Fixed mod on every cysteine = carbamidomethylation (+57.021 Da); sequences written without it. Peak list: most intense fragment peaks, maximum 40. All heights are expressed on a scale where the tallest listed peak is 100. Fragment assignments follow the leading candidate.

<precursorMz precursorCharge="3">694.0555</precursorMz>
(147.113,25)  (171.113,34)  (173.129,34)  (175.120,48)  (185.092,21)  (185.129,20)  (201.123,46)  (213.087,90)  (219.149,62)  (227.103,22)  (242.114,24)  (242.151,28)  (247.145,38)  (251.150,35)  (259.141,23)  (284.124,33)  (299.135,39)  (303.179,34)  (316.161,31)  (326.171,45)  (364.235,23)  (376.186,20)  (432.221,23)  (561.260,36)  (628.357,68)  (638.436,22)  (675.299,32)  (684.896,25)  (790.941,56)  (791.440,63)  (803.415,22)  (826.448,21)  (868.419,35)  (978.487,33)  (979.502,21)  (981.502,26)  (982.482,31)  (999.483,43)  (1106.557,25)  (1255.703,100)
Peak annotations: 147.113 = y_1, 242.114 = b_2-NH3, 242.151 = int. GLA, 259.141 = b_2, 284.124 = int. APD, 299.135 = b_3-NH3, 316.161 = b_3, 326.171 = int. PDL, 364.235 = int. HLI, 628.357 = y_10++, 638.436 = y_5, 684.896 = y_11++, 790.941 = y_13++, 791.440 = y_13++ iso1, 826.448 = y_14++, 1255.703 = y_10
Match: SK[Carbamyl]GLAPDLPEDLYHLIKK
Reliability: 35%
Competing matches: [Carbamyl]-SKGLAPDLPEDLYHLIKK 5%
Observed mass: 2079.145 Da

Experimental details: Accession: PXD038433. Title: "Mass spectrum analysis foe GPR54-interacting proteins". This one is from Mus musculus. Experimental condition: strain: RAW264.7; material: macrophage cell line whole-cell lysate; time: 20 minutes; extract: anti-Gpr54 immunoprecipitation, on-bead tryptic digest. The protease used was trypsin. Precursors were fragmented using HCD; instrument: Q Exactive.